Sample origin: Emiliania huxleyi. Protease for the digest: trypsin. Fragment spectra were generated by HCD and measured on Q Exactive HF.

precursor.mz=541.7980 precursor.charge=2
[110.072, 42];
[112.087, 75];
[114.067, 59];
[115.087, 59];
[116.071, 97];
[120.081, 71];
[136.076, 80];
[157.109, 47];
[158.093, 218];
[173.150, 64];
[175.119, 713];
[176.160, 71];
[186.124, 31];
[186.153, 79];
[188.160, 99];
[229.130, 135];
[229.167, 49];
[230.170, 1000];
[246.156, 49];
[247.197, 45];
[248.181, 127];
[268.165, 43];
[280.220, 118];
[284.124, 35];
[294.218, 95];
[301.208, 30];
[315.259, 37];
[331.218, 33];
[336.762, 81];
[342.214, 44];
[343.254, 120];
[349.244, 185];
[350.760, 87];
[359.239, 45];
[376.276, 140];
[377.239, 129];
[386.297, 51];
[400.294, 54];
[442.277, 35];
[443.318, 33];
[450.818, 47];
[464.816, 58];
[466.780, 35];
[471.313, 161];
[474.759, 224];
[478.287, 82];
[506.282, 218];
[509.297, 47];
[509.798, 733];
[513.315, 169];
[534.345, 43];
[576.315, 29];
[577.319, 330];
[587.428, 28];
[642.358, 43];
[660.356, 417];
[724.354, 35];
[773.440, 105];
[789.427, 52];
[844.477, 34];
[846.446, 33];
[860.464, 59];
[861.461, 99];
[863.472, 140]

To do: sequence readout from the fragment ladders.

Precursor (2+) at m/z 541.7980: neutral mass 1081.581 Da.

y ions in order from the C-terminus, measured from water plus a proton (19.018):
y1 175.119: +156.101 = R
y2 246.156: +71.037 = A
y3 359.239: +113.083 = L/I
Going from the last y ion to the whole peptide (MH+): 723.35 = unidentified residues

The b series goes from the N-terminus, and its starting value is a proton (1.007):
b1 377.239: +376.232 = F with the terminal +229.16
b2 506.282: +129.043 = E
b3 577.319: +71.037 = A
b4 724.354: +147.035 = M(+15.99)
MH+ - H2O - last b ion: 340.22 = unidentified residues

It matches [TMT6plex]-FEAM[Oxidation]LAR, which is 1081.579 Da by calculation. The masses do not tell L from I, so that choice is not read from the ladders.

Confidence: high
Fragment annotation:
  112.09 R-NH3 immonium
  120.08 F immonium
  157.11 y1-H2O
  158.09 y1-NH3
  175.12 y1
  229.13 y2-NH3
  230.17 cleaved tag
  246.16 y2
  342.21 y3-NH3
  349.24 a1
  359.24 y3
  377.24 b1
  442.28 y4-CH4SO
  478.29 a2
  506.28 b2
  509.80 p-CH4SO²⁺
  513.32 y5-CH4SO
  577.32 b3
  642.36 y6-CH4SO
  660.36 b4-CH4SO
  724.35 b4
  773.44 b5-CH4SO
  844.48 b6-CH4SO